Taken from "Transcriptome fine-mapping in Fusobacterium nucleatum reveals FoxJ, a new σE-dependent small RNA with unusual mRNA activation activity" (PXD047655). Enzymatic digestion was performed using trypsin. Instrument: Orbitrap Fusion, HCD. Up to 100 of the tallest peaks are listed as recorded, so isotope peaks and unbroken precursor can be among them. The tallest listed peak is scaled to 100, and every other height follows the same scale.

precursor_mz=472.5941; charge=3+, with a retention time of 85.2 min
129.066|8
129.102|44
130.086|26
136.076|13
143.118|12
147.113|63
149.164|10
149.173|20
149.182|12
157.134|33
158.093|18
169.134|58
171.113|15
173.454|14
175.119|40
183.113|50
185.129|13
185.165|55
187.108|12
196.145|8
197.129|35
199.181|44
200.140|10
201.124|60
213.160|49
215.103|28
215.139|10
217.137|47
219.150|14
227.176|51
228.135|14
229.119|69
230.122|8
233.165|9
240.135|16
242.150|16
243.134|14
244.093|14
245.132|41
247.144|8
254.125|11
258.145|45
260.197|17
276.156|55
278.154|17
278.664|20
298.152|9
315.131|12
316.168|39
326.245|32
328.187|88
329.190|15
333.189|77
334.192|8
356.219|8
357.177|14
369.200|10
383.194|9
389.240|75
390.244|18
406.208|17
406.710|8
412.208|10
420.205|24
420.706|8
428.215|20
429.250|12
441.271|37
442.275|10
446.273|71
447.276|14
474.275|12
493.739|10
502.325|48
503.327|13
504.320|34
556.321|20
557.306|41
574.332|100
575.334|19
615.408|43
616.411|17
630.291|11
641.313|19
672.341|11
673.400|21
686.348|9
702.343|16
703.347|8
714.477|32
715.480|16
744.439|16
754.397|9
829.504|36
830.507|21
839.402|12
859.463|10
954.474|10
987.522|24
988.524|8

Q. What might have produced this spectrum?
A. IMALGADAVQLGTR
Assignment confidence: 0.99
Alternative assignments: none found

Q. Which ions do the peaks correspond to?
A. 158.093 = y1-NH3, 175.119 = y1, 217.137 = a2, 242.150 = internal ALG, 244.093 = internal GAD, 245.132 = b2, 278.664 = y5-H2O++, 315.131 = internal GADA, 316.168 = b3, 333.189 = y3, 334.192 = y3 M+1, 357.177 = internal LGAD, 429.250 = b4, 446.273 = y4, 447.276 = y4 M+1, 556.321 = y5-H2O, 557.306 = b6, 574.332 = y5, 575.334 = y5 M+1, 672.341 = b7, 673.400 = y6, 744.439 = y7, 859.463 = y8, 987.522 = y10, 988.524 = y10 M+1
Probably co-isolated: LDVLIIEK (2+, m/z 471.80): 147.113 = y1, 229.119 = b2, 276.156 = y2, 328.187 = b3, 389.240 = y3, 441.271 = b4, 502.325 = y4, 615.408 = y5, 714.477 = y6, 829.504 = y7